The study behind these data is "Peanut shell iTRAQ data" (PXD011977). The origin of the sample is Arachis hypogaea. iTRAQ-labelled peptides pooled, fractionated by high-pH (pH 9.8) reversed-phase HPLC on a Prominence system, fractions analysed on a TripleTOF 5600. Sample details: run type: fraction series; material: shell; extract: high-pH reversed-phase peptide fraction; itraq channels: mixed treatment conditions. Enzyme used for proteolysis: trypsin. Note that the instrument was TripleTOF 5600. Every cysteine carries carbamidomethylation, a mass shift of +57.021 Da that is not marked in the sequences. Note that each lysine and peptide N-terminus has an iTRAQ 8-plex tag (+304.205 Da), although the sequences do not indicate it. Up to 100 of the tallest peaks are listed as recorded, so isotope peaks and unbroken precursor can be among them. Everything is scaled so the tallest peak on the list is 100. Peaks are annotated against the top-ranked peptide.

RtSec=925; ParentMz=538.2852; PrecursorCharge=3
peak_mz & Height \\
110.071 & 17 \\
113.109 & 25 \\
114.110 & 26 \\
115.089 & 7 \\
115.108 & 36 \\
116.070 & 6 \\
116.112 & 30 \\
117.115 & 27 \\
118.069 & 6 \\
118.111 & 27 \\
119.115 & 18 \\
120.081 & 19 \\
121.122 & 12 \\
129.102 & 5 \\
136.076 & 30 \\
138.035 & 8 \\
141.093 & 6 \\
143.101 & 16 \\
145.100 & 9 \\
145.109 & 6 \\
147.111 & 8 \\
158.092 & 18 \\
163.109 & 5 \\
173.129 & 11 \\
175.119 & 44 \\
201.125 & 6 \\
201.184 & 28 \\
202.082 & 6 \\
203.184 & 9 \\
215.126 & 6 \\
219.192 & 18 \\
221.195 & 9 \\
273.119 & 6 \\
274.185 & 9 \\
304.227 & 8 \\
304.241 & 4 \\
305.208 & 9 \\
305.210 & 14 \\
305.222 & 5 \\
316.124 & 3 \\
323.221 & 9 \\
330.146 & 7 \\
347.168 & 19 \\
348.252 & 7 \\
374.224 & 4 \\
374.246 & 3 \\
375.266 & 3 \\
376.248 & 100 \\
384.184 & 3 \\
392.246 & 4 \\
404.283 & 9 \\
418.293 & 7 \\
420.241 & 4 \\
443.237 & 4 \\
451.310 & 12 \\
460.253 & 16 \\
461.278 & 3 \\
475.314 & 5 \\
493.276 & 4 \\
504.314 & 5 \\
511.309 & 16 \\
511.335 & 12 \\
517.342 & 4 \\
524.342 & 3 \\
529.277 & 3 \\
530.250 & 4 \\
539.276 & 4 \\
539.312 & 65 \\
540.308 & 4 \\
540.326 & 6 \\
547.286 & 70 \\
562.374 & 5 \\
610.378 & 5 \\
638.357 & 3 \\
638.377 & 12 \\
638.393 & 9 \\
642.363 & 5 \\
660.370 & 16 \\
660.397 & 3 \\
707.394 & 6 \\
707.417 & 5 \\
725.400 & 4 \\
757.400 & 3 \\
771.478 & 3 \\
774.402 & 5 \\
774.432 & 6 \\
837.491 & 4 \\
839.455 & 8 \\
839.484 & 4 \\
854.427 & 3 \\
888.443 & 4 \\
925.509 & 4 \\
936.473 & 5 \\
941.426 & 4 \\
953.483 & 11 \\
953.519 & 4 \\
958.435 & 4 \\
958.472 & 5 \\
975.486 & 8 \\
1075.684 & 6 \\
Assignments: 175.119 [y1 +R]; 347.168 [y3 +GD]; 460.253 [y4 +L]; 547.286 [y5 +S]; 660.370 [y6 +L]; 774.402 [y7 +N]; 888.443 [y8 +N]; 975.486 [y9 +S]; 376.248 [b1 +A]; 638.377 [b3 +YV]; 725.400 [b4 +S]; 839.455 [b5 +N]; 953.483 [b6 +N]; 158.092 [y1-NH3]; 273.119 [y2-NH3]; 330.146 [y3-NH3]; 529.277 [y5-H2O]; 530.250 [y5-NH3]; 642.363 [y6-H2O]; 958.472 [y9-NH3]; 707.394 [b4-H2O]; 936.473 [b6-NH3]; 348.252 [a1]; 511.309 [a2]; 610.378 [a3]; 173.129 [internal LS-CO]; 201.125 [internal LS]; 202.082 [internal SN]; 316.124 [internal SNN]; 136.076 [imm(Y)]; 305.210 [whole tag]; 113.109 [reporter]; 114.110 [reporter]; 115.108 [reporter]; 116.112 [reporter]; 117.115 [reporter]; 118.111 [reporter]; 119.115 [reporter]; 121.122 [reporter]
Match: AYVSNNLSLGDR - firm, 99%
Mods: only the fixed ones
Formula: C62[13C]7H113N20[15N]O23
Theoretical neutral mass: 1611.8523 Da
Precursor mass error: -11.5 ppm
Intensity explained: 59%
Backbone bonds with an ion: 9 of 11
Protein's organism: Arachis hypogaea
Precursor neutral mass: 1611.834 Da
Residues the ladder does not order: Y2-V3, G10-D11